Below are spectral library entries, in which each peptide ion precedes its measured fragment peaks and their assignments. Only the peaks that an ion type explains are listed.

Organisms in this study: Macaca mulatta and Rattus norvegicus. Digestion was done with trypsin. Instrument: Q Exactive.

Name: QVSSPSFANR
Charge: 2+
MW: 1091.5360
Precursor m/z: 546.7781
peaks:
- (84.045 300) Q-NH3 immonium
- (101.072 244) a1
- (112.088 131) R-NH3 immonium
- (120.082 162) F immonium
- (158.094 140) y1-NH3
- (175.120 546) y1
- (200.140 582) a2
- (210.125 162) b2-H2O
- (211.109 131) b2-NH3
- (228.135 154) b2
- (346.181 197) y6(2+)
- (507.272 129) y4
- (537.769 283) precursor-H2O(2+)
- (594.303 181) y5
- (691.356 732) y6
- (760.382 150) y7-H2O
- (778.384 191) y7
- (865.423 999) y8
Conf.: very likely, 90%